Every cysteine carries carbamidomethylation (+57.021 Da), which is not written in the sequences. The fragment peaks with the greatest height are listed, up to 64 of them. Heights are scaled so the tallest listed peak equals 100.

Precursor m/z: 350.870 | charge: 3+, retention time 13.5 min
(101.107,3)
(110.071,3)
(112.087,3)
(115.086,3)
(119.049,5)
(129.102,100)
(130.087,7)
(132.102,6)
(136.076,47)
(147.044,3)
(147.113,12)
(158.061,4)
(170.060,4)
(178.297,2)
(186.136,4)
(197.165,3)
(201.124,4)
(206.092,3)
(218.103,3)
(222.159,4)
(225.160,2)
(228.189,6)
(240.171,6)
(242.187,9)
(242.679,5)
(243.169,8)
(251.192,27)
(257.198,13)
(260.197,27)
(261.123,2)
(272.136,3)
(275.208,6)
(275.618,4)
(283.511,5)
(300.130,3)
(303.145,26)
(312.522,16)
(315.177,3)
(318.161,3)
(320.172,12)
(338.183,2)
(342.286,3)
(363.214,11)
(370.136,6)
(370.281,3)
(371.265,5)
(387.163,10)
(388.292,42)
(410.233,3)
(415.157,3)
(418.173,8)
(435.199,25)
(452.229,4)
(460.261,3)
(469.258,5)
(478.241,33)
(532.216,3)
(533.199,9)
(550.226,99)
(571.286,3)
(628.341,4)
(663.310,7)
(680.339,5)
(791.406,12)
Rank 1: YRDDLKKL, probability 0.99
Calculated monoisotopic mass: 1049.5869 Da; Explained intensity: 59%; Cleavages seen: 6 of 7; Precursor neutral mass: 1049.588 Da
Assignments: 101.107 [Imm-K] | 112.087 [Imm-R-NH3] | 132.102 [y1+] | 136.076 [Imm-Y] | 186.136 [y3-NH3++] | 218.103 [b3++] | 242.187 [y2-H2O+] | 242.679 [y4-NH3++] | 243.169 [y2-NH3+] | 251.192 [y4++] | 257.198 [internal KK] | 260.197 [y2+] | 272.136 [internal RD] | 275.618 [b4++] | 303.145 [b2-NH3+] | 320.172 [b2+] | 370.281 [y3-H2O+] | 371.265 [y3-NH3+] | 387.163 [internal RDD] | 388.292 [y3+] | 418.173 [b3-NH3+] | 435.199 [b3+] | 532.216 [b4-H2O+] | 533.199 [b4-NH3+] | 550.226 [b4+] | 663.310 [b5+] | 791.406 [b6+]

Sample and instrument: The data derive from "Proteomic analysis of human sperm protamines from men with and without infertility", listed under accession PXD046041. Sample from Homo sapiens. The study assesses protamine isoforms and post-translational modifications in human sperm to find how they differ in infertile men with reduced sperm motility or low sperm count. Sperm from fertile normozoospermic men, infertile asthenozoospermic men and infertile oligoasthenoteratozoospermic men were analysed by top-down and bottom-up LC-MS. These bottom-up runs digest gel-isolated protamine bands with trypsin, chymotrypsin or elastase. The digesting enzyme was chymotrypsin. Instrument for these spectra: Orbitrap Fusion Lumos.